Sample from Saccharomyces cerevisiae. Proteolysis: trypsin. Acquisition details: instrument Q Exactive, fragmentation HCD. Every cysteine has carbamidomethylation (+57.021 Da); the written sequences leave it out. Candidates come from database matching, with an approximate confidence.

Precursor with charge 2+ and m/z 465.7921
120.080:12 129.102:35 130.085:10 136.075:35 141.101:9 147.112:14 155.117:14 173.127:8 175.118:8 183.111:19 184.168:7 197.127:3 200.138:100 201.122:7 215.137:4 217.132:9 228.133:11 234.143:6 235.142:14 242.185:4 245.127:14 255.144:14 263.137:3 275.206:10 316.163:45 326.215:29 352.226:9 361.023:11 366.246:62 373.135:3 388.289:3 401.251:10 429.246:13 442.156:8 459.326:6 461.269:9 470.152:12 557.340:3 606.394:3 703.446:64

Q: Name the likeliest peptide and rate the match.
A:
#1 NIPFAIKK, confident, 99%

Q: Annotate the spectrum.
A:
- imm F, 120.08
- y1-H2O, 129.10
- y1-NH3, 130.09
- y1, 147.11
- a2, 200.14
- b2, 228.13
- y2, 275.21
- PFA internal, 316.16
- y6(2+), 352.23
- y3, 388.29
- IPFA internal, 429.25
- y4, 459.33
- PFAIK internal, 557.34
- y5, 606.39
- y6, 703.45